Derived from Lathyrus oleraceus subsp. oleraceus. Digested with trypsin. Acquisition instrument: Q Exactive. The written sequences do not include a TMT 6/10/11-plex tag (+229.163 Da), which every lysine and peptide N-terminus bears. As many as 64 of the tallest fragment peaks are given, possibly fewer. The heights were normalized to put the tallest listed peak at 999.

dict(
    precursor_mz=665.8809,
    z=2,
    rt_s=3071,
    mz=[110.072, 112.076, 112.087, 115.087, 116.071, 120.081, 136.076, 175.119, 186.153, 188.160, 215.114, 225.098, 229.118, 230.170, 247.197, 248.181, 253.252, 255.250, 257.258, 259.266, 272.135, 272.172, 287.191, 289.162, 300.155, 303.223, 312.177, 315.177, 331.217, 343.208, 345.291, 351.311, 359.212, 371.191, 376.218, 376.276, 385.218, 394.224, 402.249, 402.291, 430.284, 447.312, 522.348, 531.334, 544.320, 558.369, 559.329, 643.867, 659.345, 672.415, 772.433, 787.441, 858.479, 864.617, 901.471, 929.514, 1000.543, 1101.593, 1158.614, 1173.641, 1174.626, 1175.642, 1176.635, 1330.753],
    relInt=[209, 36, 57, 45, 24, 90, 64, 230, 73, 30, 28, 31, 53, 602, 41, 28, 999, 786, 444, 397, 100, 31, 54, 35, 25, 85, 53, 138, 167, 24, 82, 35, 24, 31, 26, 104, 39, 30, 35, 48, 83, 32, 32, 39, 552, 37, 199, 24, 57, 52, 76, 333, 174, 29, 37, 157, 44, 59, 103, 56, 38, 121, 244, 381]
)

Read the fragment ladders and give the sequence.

Neutral mass 1329.747 Da (precursor m/z 665.8809, 2+).

Beginning at water plus a proton (19.018), read the y ions from the C-terminus:
y1 175.119: +156.101 = R
y? 289.162: +114.043 = a mass that would fit N, or G + G
y? 402.249: +113.087 = L/I
y? 544.320: +142.071 = a mass that would fit A + A
y? 659.345: +115.025 = D
y? 772.433: +113.088 = L/I
y? 901.471: +129.038 = E
y? 1000.543: +99.072 = V
Intact peptide (MH+) less the final y ion: 330.21 = T with the terminal +229.16

b ions read from the N-terminal end; the starting point is a proton (1.007):
b1 331.217: +330.210 = T with the terminal +229.16
b2 430.284: +99.067 = V
b3 559.329: +129.045 = E
b4 672.415: +113.086 = L/I
b5 787.441: +115.026 = D
b6 858.479: +71.038 = A
b7 929.514: +71.035 = A

These steps get as far as TVELDAAL<gap 114.043>R, leaving the gaps open. Read L as L or I.

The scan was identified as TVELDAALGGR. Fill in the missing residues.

GG accounts for the 114.043 gap (calc. 114.043).
Peptide mass: 1329.746 Da (calculated).

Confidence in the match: 99%
Matched peaks: 112.087 [R-NH3 immonium], 175.119 [y1], 215.114 [y2-NH3], 230.170 [cleaved tag], 272.135 [y3-NH3], 289.162 [y3], 300.155 [internal LDA], 303.223 [a1], 331.217 [b1], 371.191 [internal LDAA], 385.218 [y4-NH3], 402.249 [y4], 402.291 [a2], 430.284 [b2], 531.334 [a3], 544.320 [y6], 559.329 [b3], 659.345 [y7], 672.415 [b4], 772.433 [y8], 787.441 [b5], 858.479 [b6], 901.471 [y9], 929.514 [b7], 1000.543 [y10], 1330.753 [p]